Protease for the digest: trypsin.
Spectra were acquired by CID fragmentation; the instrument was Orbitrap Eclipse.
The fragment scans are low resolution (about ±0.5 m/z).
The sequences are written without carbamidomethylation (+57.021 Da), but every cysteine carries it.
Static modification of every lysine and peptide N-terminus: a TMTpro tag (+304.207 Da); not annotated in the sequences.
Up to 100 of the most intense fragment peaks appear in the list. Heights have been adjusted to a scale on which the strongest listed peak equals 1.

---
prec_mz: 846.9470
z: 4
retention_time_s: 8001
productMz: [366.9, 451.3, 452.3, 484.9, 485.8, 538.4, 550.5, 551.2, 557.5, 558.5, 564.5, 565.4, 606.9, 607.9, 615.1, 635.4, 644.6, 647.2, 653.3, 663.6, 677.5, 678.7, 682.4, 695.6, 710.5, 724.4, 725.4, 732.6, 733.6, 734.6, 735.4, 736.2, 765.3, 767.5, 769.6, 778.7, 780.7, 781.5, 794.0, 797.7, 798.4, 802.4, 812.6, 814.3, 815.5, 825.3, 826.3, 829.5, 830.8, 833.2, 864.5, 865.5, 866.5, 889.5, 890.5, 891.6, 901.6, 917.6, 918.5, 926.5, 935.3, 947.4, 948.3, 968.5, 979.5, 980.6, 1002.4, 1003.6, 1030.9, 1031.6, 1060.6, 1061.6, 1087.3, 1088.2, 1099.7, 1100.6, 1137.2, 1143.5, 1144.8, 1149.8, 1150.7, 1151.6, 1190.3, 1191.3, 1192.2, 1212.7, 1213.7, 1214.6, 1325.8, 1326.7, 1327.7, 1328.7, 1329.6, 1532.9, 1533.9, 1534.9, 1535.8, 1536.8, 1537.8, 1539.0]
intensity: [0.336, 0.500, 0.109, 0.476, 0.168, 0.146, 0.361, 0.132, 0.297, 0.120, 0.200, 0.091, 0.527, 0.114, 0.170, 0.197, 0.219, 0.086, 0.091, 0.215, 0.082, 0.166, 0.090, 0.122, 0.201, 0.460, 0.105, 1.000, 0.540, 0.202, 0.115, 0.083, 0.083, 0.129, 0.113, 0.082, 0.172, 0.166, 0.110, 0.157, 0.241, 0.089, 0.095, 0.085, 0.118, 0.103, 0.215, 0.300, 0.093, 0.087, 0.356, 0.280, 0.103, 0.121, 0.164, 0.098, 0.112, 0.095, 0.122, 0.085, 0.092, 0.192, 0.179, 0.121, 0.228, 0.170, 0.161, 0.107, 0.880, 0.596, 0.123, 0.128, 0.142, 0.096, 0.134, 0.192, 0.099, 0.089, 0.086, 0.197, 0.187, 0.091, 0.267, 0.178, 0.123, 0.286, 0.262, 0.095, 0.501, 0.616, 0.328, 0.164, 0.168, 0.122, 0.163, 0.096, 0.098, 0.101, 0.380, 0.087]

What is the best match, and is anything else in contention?
TEFTQGMILPTM(ox)NGESVDPVGQPALK
Est. probability: 99%
Could also be: -

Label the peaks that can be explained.
366.9 is y4^2 | 451.3 is y1 | 452.3 is y1+i | 484.9 is b6^2 | 550.5 is b7^2 | 557.5 is y8^2 | 564.5 is y2 | 565.4 is y2+i | 606.9 is b8^2 | 615.1 is y9^2 | 635.4 is y3 | 682.4 is b3 | 732.6 is y4 | 733.6 is y4+i | 917.6 is y6 | 968.5 is b6 | 1030.9 is y17^2 | 1087.3 is y18^2 | 1099.7 is b7 | 1212.7 is b8 | 1213.7 is b8+i | 1325.8 is b9

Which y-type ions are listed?
y1, y2, y3, y4, y6, y8, y9, y17 and y18.